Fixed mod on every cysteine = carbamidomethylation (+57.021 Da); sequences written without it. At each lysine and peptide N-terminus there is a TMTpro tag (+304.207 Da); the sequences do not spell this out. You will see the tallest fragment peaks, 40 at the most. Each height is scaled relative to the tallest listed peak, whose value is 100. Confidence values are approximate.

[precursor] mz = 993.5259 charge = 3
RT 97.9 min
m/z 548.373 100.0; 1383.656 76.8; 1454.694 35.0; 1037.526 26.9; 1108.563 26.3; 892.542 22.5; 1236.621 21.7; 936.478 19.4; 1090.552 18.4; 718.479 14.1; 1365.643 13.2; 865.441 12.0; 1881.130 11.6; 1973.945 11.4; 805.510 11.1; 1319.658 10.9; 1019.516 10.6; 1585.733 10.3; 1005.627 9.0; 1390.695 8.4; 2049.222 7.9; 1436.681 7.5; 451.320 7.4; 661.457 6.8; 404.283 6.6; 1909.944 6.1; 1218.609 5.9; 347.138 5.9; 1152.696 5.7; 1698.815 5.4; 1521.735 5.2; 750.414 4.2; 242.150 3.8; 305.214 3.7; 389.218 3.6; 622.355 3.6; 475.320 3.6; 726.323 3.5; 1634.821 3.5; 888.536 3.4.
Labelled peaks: y1 +K = 451.320; y2 +P = 548.373; y3 +L = 661.457; y4 +G = 718.479; y5 +S = 805.510; y6 +S = 892.542; y7 +I = 1005.627; y8 +F = 1152.696; b1 +V = 404.283; b2 +A = 475.320; b3 +M(ox) = 622.355; b4 +Q = 750.414; b5 +D = 865.441; b6 +A = 936.478; b7 +T = 1037.526; b8 +A = 1108.563; b9 +Q = 1236.621; b10 +M(ox) = 1383.656; b11 +A = 1454.694; b12 +M = 1585.733; b13 +L = 1698.815; b15 +QF = 1973.945; b7-18 = 1019.516; b8-18 = 1090.552; b9-18 = 1218.609; b10-64 = 1319.658; b10-18 = 1365.643; b11-64 = 1390.695; b11-18 = 1436.681; b12-64 = 1521.735; b13-64 = 1634.821; b15-64 = 1909.944; LQ internal = 242.150; AM(ox)Q internal = 347.138; LQF internal = 389.218; whole tag = 305.214
Proposed peptide: VAM(ox)QDATAQM(ox)AMLQFISSGLPK (confidence 0.95)
Molecular formula: C117[13C]14H218N28[15N]4O39S3; Calculated monoisotopic mass: 2977.5572 Da; Precursor error: -0.5 ppm; Explained intensity: 95%; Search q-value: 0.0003; From protein: Aconitate hydratase, mitochondrial (Aco2, Q9ER34); Location: 96-117; Order not shown by the fragments: none

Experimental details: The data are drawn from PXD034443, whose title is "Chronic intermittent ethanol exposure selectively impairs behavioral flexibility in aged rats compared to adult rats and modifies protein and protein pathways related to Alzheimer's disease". Sample organism: Rattus norvegicus. Conditions of this sample: material: hippocampus; time: aged (70 weeks old at start); tmt mix: ethanol gavage and water gavage rats; fraction: 15. Protein cleavage by trypsin. The instrument used was Q Exactive HF.